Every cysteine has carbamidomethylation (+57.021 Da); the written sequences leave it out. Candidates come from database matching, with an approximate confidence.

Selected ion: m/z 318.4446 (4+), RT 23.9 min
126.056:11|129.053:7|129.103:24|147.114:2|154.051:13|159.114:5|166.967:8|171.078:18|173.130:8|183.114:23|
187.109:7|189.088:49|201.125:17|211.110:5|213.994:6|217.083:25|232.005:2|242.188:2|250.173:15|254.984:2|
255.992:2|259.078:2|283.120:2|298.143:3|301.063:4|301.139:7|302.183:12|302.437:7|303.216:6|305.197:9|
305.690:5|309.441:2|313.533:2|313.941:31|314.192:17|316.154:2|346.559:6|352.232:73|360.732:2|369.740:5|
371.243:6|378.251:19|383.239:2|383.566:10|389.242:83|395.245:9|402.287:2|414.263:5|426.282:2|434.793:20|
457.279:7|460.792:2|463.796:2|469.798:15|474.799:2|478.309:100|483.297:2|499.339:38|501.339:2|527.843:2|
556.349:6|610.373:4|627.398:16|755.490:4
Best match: SEVSLKQPVRK (99%)
PTMs: none; Formula: C55H99N17O17; Mass error: +6.9 ppm; Matched intensity: 69%; Backbone bonds with an ion: 10 of 10; Measured neutral mass: 1269.749 Da
Matched peaks:
ion	m/z
y1	147.114
y2	303.216
y3	402.287
y4	499.339
y4++	250.173
y5	627.398
y6	755.490
y6++	378.251
y7++	434.793
y8++	478.309
y9++	527.843
y9+++	352.232
y10+++	395.245
b2	217.083
b3	316.154
y1-H2O	129.103
y5-NH3	610.373
y5-NH3++	305.690
y6-NH3++	369.740
y7-NH3++	426.282
y8-NH3++	469.798
b3-H2O	298.143
a2	189.088
precursor-H2O++++	313.941
int(VS-CO)	159.114
int(SL-CO)	173.130
int(SL-H2O)	183.114
int(VS)	187.109
int(SL)	201.125
int(LK)	242.188
int(SLKQ)	457.279
precursor-H2O++++ M+1	314.192

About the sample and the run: The origin of the sample is Homo sapiens. Dissociation method: HCD.